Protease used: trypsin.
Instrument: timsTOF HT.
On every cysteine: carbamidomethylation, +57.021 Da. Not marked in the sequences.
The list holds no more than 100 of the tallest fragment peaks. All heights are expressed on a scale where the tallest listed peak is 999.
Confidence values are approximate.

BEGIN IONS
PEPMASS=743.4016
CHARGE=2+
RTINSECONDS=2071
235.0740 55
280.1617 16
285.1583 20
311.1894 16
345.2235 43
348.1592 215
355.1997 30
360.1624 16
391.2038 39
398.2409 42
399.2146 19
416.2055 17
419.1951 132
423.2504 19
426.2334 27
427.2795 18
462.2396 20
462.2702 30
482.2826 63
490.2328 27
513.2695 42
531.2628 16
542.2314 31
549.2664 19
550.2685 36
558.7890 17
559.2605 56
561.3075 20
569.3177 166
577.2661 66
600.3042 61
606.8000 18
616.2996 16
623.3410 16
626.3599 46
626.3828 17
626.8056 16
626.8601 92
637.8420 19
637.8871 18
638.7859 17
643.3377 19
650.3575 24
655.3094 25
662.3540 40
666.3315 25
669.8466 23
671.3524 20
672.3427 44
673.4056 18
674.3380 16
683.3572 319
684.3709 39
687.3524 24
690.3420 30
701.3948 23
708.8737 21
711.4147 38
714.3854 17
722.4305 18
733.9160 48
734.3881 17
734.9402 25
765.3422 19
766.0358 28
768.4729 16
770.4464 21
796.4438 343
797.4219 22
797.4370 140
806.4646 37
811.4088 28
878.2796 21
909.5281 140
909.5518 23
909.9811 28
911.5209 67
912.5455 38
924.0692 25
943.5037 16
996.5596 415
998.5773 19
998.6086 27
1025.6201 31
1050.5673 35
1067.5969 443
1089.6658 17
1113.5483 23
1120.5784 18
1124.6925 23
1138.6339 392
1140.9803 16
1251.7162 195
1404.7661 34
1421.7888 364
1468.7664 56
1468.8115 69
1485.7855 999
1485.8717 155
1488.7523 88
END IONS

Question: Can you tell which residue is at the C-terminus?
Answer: The residue is arginine (R).

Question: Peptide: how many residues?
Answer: 14 amino acid residues.

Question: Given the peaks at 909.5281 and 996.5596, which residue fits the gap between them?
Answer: The peaks are 87.0315 apart, matching serine (S) with residue mass 87.0320.

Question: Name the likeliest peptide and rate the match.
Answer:
* SM[+15.9949]IAASILNSHGIR [99%]

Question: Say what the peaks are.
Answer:
235.0740: b2
345.2235: y3
348.1592: b3
355.1997: b4-CH4SO
391.2038: a4
419.1951: b4
426.2334: b5-CH4SO
462.2396: a5
482.2826: y4
490.2328: b5
513.2695: b6-CH4SO
549.2664: a6
559.2605: b6-H2O
561.3075: y11-NH3²⁺
569.3177: y5
577.2661: b6
626.3599: y12²⁺
662.3540: a7
666.3315: y6-NH3
672.3427: b7-H2O
683.3572: y6
690.3420: b7
734.3881: precursor-H2O²⁺
796.4438: y7
909.5281: y8
996.5596: y9
1050.5673: y10-NH3
1067.5969: y10
1138.6339: y11
1251.7162: y12
1485.7855: precursor

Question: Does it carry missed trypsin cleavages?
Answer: No.

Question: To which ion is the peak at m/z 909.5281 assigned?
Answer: The signal at m/z 909.5281 is annotated y8: the last 8 residues (ILNSHGIR), charge 1+.

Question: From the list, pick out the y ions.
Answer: y3, y4, y5, y6, y7, y8, y9, y10, y11 and y12.

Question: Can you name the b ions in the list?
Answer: b2, b3, b4, b5, b6 and b7.